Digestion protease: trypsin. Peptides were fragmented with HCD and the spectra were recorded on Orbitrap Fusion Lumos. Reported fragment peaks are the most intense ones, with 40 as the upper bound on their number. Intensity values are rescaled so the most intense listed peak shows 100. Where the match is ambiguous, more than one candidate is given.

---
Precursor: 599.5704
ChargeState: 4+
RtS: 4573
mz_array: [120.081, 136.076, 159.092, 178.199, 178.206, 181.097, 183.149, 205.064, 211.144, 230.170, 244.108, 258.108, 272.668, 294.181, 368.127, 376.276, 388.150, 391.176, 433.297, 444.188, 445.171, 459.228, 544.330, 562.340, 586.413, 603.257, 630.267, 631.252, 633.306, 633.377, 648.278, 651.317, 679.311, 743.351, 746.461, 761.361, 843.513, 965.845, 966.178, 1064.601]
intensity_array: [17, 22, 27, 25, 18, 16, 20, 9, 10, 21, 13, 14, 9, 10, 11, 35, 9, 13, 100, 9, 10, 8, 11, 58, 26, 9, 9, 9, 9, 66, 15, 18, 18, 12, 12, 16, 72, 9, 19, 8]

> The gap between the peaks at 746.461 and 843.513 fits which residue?
The gap equals 97.052 and corresponds to proline (P), which has a residue mass of 97.053.

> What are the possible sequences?
QEFGWIIPTLM[Oxidation]GYPLAEGK[TMT6plex]
Confidence: strong, 95%
Alternatives: none found

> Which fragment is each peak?
| m/z | ion |
|---|---|
| 120.081 | immonium F |
| 136.076 | immonium Y |
| 159.092 | immonium W |
| 183.149 | internal IP-CO |
| 205.064 | internal M[Oxidation]G |
| 211.144 | internal IP |
| 230.170 | cleaved tag |
| 244.108 | internal GW |
| 258.108 | b2 |
| 272.668 | y3-H2O 2+ |
| 368.127 | internal M[Oxidation]GY |
| 376.276 | y1 |
| 388.150 | b3-NH3 |
| 391.176 | internal FGW |
| 433.297 | y2 |
| 444.188 | b4-H2O |
| 445.171 | b4-NH3 |
| 459.228 | internal PTLM[Oxidation] |
| 544.330 | y3-H2O |
| 562.340 | y3 |
| 630.267 | b5-H2O |
| 631.252 | b5-NH3 |
| 633.377 | y4 |
| 648.278 | b5 |
| 679.311 | internal PTLM[Oxidation]GY |
| 743.351 | b6-H2O |
| 746.461 | y5 |
| 761.361 | b6 |
| 843.513 | y6 |

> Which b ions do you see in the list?
b2, b5 and b6.

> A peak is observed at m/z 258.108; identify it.
That peak, m/z 258.108, is b2: the first 2 residues (QE), charge 1+.

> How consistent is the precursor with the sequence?
Compared with the calculated m/z (599.5697), the error amounts to +1.2 ppm.

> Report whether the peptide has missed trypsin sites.
Zero missed sites.